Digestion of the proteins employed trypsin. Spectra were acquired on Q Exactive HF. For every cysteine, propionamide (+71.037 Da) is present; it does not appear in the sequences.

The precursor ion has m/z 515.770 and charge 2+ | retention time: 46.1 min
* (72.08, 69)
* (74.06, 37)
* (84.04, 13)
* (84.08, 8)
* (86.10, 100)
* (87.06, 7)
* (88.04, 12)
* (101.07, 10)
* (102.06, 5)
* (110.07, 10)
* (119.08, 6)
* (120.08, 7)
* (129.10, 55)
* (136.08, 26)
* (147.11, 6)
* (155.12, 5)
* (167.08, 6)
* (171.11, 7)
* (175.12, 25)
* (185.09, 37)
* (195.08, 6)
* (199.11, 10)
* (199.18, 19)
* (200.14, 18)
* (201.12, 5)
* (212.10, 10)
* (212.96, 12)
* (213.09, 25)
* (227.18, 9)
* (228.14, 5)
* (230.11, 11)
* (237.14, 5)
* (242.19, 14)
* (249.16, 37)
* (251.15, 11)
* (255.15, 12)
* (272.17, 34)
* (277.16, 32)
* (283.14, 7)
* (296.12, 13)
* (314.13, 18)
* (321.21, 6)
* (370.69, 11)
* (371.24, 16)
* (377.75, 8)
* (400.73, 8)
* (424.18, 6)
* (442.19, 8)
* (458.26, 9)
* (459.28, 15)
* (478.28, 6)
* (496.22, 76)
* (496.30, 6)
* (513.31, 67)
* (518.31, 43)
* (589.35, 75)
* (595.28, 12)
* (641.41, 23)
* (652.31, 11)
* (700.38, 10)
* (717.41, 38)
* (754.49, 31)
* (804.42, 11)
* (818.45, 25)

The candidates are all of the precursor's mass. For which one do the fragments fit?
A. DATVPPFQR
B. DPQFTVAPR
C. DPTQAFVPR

C, DPTQAFVPR.

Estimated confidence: 0.99
Interpreted peaks: 72.08 = imm V | 74.06 = imm T | 84.04 = imm Q-NH3 | 88.04 = a1 | 101.07 = imm Q | 120.08 = imm F | 175.12 = y1 | 185.09 = a2 | 195.08 = b2-H2O | 213.09 = b2 | 255.15 = y2-NH3 | 272.17 = y2 | 296.12 = b3-H2O | 314.13 = b3 | 371.24 = y3 | 400.73 = y7-H2O^2 | 424.18 = b4-H2O | 442.19 = b4 | 458.26 = y8^2 | 518.31 = y4 | 589.35 = y5 | 700.38 = y6-NH3 | 717.41 = y6 | 818.45 = y7